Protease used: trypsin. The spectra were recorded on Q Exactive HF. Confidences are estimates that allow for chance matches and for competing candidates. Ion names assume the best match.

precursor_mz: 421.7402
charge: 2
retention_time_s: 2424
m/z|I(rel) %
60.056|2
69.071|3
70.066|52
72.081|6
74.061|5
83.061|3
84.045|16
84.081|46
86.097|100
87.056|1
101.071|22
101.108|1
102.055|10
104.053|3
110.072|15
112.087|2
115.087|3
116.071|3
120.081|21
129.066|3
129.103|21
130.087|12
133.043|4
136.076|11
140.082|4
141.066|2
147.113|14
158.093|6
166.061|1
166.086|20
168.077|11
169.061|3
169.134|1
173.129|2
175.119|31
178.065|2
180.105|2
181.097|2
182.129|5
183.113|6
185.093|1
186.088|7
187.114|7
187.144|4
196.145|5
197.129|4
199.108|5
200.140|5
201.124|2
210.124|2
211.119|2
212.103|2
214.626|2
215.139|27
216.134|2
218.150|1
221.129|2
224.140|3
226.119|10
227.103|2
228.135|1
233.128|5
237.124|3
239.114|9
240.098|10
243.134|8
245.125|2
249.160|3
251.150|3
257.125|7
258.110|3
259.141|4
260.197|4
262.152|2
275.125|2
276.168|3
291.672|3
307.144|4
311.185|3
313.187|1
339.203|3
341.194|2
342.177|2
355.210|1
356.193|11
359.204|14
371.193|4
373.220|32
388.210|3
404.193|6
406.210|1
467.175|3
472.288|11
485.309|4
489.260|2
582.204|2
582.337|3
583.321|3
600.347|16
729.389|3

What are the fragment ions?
{"175.119": "y1", "276.168": "y2", "373.220": "y3", "472.288": "y4", "600.347": "y5", "729.389": "y6", "243.134": "b2", "371.193": "b3", "158.093": "y1-NH3", "259.141": "y2-NH3", "355.210": "y3-H2O", "356.193": "y3-NH3", "228.135": "y4-NH3^2", "582.337": "y5-H2O", "583.321": "y5-NH3", "291.672": "y5-H2O^2", "215.139": "a2", "169.134": "int(VP-CO)", "181.097": "int(PT-H2O)", "197.129": "int(VP)", "199.108": "int(PT)", "240.098": "int(EQ-H2O)", "258.110": "int(EQ)", "70.066": "imm P", "72.081": "imm V", "74.061": "imm T", "84.045": "imm E-H2O", "86.097": "imm L/I", "101.071": "imm Q", "102.055": "imm E", "112.087": "imm R-NH3"}

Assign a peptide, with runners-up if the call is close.
LEQVPTR (prob. 99%)

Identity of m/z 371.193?
Ion b3 is the peak at m/z 371.193: the first 3 residues (LEQ), charge 1+.

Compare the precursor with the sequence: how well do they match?
The expected m/z is 421.7402, making the error +0.1 ppm.

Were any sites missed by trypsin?
Zero missed sites.